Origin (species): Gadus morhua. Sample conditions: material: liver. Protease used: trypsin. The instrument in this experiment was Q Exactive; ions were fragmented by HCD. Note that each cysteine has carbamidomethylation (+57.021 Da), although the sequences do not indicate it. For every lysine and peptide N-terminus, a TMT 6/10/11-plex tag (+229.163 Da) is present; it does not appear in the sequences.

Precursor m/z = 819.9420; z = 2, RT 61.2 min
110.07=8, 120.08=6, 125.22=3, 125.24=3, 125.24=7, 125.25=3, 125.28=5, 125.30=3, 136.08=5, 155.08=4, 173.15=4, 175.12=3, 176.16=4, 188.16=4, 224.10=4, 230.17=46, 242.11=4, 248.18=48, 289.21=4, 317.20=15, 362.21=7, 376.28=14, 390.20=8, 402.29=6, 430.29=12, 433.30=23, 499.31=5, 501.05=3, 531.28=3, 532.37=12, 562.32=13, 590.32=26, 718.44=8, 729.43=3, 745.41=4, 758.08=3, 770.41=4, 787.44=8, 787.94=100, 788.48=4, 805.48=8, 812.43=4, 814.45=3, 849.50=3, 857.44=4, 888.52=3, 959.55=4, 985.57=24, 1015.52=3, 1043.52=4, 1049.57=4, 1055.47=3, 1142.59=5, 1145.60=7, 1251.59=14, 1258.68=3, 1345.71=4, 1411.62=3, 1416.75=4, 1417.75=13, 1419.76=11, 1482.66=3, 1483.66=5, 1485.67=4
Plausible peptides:
1. SLCPM(ox)SWVGK [99%]
Elemental formula: C67[13C]8H121N15[15N]2O19S2 | Calculated monoisotopic mass: 1637.8675 Da | Mass error: +1.2 ppm | Cleavages seen: 8 of 9 | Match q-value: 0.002 | Protein's organism: Gadus morhua | Order not shown by the fragments: P4-M5
Marked peaks: tag ion (230.17), a(1) (289.21), b(1) (317.20), y(1) (376.28), a(2) (402.29), b(2) (430.29), y(2) (433.30), y(3) (532.37), a(3) (562.32), b(3) (590.32), y(4) (718.44), b(5)-CH4SO (770.41), prec-CH4SO^2+ (787.94), y(5) (805.48), b(6)-CH4SO (857.44), y(6)-CH4SO (888.52), y(7)-CH4SO (985.57), b(7)-CH4SO (1043.52), y(7) (1049.57), b(8)-CH4SO (1142.59), y(8)-CH4SO (1145.60), y(9)-CH4SO (1258.68)